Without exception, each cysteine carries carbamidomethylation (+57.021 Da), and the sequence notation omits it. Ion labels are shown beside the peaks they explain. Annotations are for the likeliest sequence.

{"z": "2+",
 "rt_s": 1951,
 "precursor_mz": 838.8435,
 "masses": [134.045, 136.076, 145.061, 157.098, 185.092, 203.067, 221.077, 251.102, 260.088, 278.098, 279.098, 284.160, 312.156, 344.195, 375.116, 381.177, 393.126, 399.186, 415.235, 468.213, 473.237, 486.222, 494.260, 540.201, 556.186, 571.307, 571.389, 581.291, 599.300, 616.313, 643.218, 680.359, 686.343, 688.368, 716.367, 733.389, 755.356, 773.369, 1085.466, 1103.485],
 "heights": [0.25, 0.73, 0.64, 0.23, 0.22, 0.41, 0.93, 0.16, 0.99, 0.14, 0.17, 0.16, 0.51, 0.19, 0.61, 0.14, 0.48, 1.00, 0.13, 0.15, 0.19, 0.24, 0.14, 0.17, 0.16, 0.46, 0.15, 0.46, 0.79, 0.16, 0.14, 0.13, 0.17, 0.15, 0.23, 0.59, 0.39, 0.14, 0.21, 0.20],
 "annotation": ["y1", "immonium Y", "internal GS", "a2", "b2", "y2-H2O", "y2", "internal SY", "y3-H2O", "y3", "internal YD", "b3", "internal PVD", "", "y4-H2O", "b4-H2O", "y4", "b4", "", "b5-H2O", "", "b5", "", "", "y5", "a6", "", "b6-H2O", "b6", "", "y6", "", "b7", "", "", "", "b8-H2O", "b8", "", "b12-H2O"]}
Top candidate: SPVDSLSSSSSSYDGSD
Match probability: 0.99
Elemental formula: C66H101N17O34; Calculated monoisotopic mass: 1675.6697 Da; Precursor mass error: +1.6 ppm; Explained intensity: 82%; Source protein: Myocyte-specific enhancer factor 2A (MEF2A, Q02078); Species: Homo sapiens; Order not shown by the fragments: S1-P2

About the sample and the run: Sample from Homo sapiens. Fragmentation technique: HCD.